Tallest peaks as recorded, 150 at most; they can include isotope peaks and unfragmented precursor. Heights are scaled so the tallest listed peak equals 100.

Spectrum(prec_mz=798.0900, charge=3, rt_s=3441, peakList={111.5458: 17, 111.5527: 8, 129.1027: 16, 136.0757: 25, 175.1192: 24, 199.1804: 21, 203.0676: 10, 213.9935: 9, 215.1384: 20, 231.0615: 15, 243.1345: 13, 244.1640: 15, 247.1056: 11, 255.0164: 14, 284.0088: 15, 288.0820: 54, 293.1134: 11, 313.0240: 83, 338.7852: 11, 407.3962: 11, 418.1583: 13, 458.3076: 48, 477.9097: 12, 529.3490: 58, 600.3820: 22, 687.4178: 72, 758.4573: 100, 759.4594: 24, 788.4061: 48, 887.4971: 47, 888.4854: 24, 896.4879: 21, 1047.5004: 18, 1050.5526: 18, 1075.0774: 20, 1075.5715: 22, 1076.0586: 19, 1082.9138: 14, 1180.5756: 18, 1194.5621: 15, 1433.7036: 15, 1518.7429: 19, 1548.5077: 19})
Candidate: TRLEGSDVQLLEYEASAAGLIR with an M+1 precursor
Chance of being right: 90%
Modifications: none | Formula: C103H171N29O36 | Calculated monoisotopic mass: 2390.2442 Da | Share of listed intensity explained: 40% | Cleavages seen: 8 of 21 | Species: Homo sapiens | Neutral mass: 2391.248 Da (M+1 peak)
What each peak is: 136.0757 immonium Y, 175.1192 y_1, 458.3076 y_4, 529.3490 y_5, 600.3820 y_6, 687.4178 y_7, 758.4573 y_8, 759.4594 y_8 iso1, 887.4971 y_9, 1050.5526 y_10

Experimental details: Sample from Homo sapiens. Ion dissociation was performed by HCD.